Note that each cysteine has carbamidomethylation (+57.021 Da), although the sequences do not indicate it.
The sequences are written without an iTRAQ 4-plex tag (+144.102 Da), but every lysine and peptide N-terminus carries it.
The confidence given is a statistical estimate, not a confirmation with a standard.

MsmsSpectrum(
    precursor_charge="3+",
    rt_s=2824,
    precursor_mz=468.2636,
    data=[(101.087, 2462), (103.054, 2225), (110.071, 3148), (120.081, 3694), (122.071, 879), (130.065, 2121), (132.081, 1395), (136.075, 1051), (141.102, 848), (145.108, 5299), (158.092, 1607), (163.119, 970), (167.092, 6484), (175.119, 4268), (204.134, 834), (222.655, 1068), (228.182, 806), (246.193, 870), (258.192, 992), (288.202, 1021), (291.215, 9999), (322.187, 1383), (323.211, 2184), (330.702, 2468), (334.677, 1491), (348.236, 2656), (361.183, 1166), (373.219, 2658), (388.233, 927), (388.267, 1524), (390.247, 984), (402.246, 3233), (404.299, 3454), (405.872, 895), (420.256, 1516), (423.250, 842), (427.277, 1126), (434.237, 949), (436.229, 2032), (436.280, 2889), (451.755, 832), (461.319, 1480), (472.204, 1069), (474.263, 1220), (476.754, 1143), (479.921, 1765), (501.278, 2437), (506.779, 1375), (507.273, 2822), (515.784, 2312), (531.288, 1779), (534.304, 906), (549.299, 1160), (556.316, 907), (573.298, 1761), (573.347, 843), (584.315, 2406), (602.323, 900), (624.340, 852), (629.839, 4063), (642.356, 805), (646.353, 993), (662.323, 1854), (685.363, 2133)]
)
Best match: IDQTVEELRR 99%
Monoisotopic mass: 1401.7698 Da | Source protein: Apolipoprotein A-IV (APOA4, P06727) | Location: 212-221 | Protein's organism: Homo sapiens | Measured neutral mass: 1401.769 Da | Order not fixed by the main ion series: V5-E6, L8-R9
Ions assigned:
- y1, 175.119
- y3(2+), 222.655
- y4, 573.347
- y7(2+), 451.755
- y8(2+), 515.784
- y9(2+), 573.298
- b1, 258.192
- b2, 373.219
- b3, 501.278
- b4, 602.323
- y1-17, 158.092
- y3-17, 427.277
- y4-17, 556.316
- y5-17, 685.363
- y8-18(2+), 506.779
- y8-17(2+), 507.273
- b4-18, 584.315
- whole tag, 145.108

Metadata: The sample comes from Homo sapiens. The sample: material: brain vessel tissue; groups in itraq mix: control and three intracranial aneurysm subgroups (pooled). enzyme=trypsin. Acquisition details: instrument LTQ Orbitrap, fragmentation HCD.